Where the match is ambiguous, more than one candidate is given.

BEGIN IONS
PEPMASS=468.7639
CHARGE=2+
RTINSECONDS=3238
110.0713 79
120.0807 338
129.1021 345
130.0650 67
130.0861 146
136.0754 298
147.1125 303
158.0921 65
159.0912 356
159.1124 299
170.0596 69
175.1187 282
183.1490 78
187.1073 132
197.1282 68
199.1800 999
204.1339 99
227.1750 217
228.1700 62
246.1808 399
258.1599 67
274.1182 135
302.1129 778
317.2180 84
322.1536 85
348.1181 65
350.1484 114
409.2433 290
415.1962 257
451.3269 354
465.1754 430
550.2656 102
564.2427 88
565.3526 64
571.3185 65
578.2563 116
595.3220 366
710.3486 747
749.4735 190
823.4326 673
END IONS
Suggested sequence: ILDWYVK - high
Modifications: none; Formula: C47H69N9O11; Precursor mass error: +1.7 ppm; Matched intensity: 74%; Bonds covered: 6 of 6; Precursor neutral mass: 935.513 Da; Residues the ladder does not order: none
Peak assignments: a2 at 199.18, int. DW at 302.11, y5 at 710.35, y6 at 823.43, int. DWY at 465.18, y2 at 246.18, y4 at 595.32, W immonium at 159.09, y1-18 at 129.10, y1 at 147.11, Y immonium at 136.08, y3 at 409.24, int. LDW at 415.20, b2 at 227.18, y1-17 at 130.09, int. DW-28 at 274.12, int. LDWY at 578.26, int. WY at 350.15, int. DWYV at 564.24, int. WY-28 at 322.15, y2-18 at 228.17

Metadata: The sample is from Actinia fragacea. Recorded for this sample: material: nematocysts; extract: SDT buffer protein extract, trypsin digest. The peptides come from proteins digested with trypsin. The peptides were measured on Q Exactive HF.